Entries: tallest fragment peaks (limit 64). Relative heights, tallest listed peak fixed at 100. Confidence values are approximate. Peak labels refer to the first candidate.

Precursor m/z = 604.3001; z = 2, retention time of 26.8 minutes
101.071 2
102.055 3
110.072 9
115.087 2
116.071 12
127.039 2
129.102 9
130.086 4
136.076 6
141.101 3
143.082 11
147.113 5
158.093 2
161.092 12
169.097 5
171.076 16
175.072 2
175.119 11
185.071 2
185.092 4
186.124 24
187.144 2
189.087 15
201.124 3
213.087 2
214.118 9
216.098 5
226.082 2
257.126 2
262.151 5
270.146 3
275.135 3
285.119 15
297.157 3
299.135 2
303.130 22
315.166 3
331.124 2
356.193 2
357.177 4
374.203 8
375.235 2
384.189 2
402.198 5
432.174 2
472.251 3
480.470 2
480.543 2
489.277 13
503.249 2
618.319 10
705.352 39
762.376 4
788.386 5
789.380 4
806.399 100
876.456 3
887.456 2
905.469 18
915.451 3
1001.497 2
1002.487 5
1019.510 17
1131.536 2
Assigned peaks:
imm. E: 102.06
y1-NH3: 158.09
a2: 161.09
b2-H2O: 171.08
y1: 175.12
int. NV-CO: 186.12
b2: 189.09
int. VT: 201.12
int. NV: 214.12
int. TN: 216.10
y2: 262.15
a3: 275.14
b3-H2O: 285.12
int. TNV-H2O: 297.16
b3: 303.13
int. TNV: 315.17
int. SEN: 331.12
int. ENL: 357.18
a4: 374.20
y3: 375.24
b4-H2O: 384.19
b4: 402.20
int. TSEN: 432.17
y4-NH3: 472.25
y4: 489.28
b5: 503.25
y5: 618.32
y6: 705.35
y7-H2O: 788.39
y7-NH3: 789.38
y7: 806.40
y8-H2O: 887.46
y8: 905.47
y9-H2O: 1001.50
y9-NH3: 1002.49
y9: 1019.51
Best match: STNVTSENLSR - 99%
Modified residues: none
Theoretical neutral mass: 1206.5840 Da
Error: +1.3 ppm
Matched intensity: 79%
Bond coverage: 9 of 10
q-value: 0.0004
Cleavage: one end was not made by the enzyme
Stretches of unproven order: S1-T2

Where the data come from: Organism(s): Drosophila melanogaster. Protease: trypsin. Fragmentation: HCD; instrument: Q Exactive.